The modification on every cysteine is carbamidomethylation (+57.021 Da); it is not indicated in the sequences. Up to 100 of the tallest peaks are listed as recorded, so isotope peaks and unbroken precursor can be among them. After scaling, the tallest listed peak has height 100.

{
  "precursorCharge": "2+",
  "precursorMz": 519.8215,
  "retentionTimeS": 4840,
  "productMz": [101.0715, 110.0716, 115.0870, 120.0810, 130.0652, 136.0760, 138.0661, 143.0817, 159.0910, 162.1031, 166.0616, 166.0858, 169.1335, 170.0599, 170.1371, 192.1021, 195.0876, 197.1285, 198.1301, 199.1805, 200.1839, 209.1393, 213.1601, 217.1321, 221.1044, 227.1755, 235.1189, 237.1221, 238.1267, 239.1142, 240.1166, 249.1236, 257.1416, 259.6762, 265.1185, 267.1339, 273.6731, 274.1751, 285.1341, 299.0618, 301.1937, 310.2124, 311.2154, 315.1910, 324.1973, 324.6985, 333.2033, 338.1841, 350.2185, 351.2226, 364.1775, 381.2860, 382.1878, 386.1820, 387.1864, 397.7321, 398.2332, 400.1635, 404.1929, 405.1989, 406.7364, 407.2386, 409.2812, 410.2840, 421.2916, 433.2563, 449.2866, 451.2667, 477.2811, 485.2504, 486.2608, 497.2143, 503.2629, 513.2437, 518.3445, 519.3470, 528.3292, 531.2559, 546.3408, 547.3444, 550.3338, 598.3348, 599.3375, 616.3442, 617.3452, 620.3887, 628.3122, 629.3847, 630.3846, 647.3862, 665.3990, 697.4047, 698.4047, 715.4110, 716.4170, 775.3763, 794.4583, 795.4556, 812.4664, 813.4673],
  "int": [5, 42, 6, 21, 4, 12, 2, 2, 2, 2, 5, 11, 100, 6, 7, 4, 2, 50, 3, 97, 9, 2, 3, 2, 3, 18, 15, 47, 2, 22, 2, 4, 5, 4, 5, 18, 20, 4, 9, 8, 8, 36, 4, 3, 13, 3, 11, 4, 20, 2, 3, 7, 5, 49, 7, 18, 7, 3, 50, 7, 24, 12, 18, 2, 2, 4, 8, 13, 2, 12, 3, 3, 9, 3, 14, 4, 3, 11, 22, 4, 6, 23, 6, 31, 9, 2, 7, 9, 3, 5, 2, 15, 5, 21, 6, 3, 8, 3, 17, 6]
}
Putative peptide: LLPVLVHTF - confident, 99%
Monoisotopic mass: 1037.6274 Da
Backbone bonds with an ion: 7 of 8
Species: Homo sapiens
Precursor neutral mass: 1037.628 Da
Residues the ladder does not order: none
Fragment annotation: 110.0716 (Imm-H), 120.0810 (Imm-F), 166.0858 (y1), 169.1335 (PV-CO internal), 170.1371 (PV-CO internal iso1), 197.1285 (PV internal), 198.1301 (PV internal iso1), 199.1805 (a2), 200.1839 (a2 iso1), 213.1601 (VL internal), 221.1044 (HT-H2O internal), 227.1755 (b2), 239.1142 (HT internal), 240.1166 (HT internal iso1), 249.1236 (y2-H2O), 267.1339 (y2), 310.2124 (LPV internal), 311.2154 (LPV internal iso1), 338.1841 (VHT internal), 350.2185 (LVH internal), 351.2226 (LVH internal iso1), 386.1820 (y3-H2O), 387.1864 (y3-H2O iso1), 397.7321 (y7-H2O(2+)), 398.2332 (y7-H2O(2+) iso1), 404.1929 (y3), 405.1989 (y3 iso1), 406.7364 (y7(2+)), 407.2386 (y7(2+) iso1), 409.2812 (PVLV internal), 410.2840 (PVLV internal iso1), 449.2866 (VLVH internal), 451.2667 (LVHT internal), 485.2504 (y4-H2O), 503.2629 (y4), 546.3408 (PVLVH internal), 547.3444 (PVLVH internal iso1), 598.3348 (y5-H2O), 599.3375 (y5-H2O iso1), 616.3442 (y5), 617.3452 (y5 iso1), 647.3862 (PVLVHT internal), 697.4047 (y6-H2O), 698.4047 (y6-H2O iso1), 715.4110 (y6), 716.4170 (y6 iso1), 794.4583 (y7-H2O), 795.4556 (y7-H2O iso1), 812.4664 (y7), 813.4673 (y7 iso1)

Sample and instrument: Taxon: Homo sapiens. Experimental condition: material: liver tissue; method: LC-MS/MS, Q Exactive HF. Method used for fragmentation: HCD.